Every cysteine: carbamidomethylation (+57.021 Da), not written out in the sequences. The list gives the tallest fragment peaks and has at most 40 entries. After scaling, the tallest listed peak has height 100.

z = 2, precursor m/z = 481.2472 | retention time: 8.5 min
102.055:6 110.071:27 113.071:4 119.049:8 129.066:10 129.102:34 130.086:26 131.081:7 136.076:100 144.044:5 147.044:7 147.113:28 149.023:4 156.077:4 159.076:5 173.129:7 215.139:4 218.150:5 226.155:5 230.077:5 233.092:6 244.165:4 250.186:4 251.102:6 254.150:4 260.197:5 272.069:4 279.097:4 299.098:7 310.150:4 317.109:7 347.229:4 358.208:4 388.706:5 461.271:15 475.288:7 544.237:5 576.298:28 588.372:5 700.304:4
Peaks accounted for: no assignments
Best hit: unidentified
Precursor neutral mass: 960.480 Da

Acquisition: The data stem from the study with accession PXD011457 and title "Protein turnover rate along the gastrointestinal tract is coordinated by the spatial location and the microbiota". This one is from Mus musculus. Experimental condition: treatment: germ-free. Proteins were subjected to digestion with trypsin. Ion dissociation was performed by HCD.